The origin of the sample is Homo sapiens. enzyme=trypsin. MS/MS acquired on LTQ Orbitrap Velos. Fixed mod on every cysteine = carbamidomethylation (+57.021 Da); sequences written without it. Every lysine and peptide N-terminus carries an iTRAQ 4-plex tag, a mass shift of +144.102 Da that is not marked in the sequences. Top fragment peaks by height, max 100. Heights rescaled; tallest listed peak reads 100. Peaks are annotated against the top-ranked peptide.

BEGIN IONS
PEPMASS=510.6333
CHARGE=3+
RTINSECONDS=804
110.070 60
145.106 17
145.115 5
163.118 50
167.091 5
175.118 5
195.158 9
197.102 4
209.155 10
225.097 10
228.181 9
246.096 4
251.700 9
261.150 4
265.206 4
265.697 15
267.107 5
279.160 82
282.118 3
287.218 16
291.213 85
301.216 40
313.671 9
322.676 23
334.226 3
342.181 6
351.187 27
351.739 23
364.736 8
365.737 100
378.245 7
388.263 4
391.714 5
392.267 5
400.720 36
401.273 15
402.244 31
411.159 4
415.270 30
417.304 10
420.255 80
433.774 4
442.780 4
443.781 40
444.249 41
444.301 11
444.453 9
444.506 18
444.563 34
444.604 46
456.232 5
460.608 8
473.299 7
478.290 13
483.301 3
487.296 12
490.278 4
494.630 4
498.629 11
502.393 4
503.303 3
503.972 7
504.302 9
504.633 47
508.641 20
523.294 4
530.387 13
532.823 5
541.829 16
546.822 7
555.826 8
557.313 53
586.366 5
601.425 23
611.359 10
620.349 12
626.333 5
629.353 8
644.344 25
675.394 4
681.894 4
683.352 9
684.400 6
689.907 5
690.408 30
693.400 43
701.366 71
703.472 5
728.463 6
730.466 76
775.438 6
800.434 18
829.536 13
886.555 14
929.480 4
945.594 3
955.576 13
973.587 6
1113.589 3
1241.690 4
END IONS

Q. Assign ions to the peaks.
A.
mz,ion
291.213,y1
420.255,y2
557.313,y3
279.160,y3++
644.344,y4
322.676,y4++
701.366,y5
351.187,y5++
800.434,y6
400.720,y6++
929.480,y7
1113.589,y9
417.304,b1
209.155,b1++
530.387,b2
265.697,b2++
601.425,b3
301.216,b3++
730.466,b4
365.737,b4++
829.536,b5
415.270,b5++
886.555,b6
443.781,b6++
973.587,b7
487.296,b7++
555.826,b8++
620.349,b9++
402.244,y2-H2O
626.333,y4-H2O
313.671,y4-H2O++
683.352,y5-H2O
342.181,y5-H2O++
391.714,y6-H2O++
456.232,y7-H2O++
955.576,b7-H2O
478.290,b7-H2O++
546.822,b8-H2O++
502.393,a2
945.594,a7
504.633,prec-H2O+++
197.102,SH-CO internal
225.097,SH internal
267.107,HE internal
282.118,GSH internal
411.159,GSHE internal
110.070,imm. H

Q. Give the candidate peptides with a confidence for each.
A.
1) KLAEVGSHEK (very likely, 90%)

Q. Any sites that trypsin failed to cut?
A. Yes, 1: after K1.

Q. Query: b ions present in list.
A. b1, b2, b3, b4, b5, b6, b7, b8 and b9.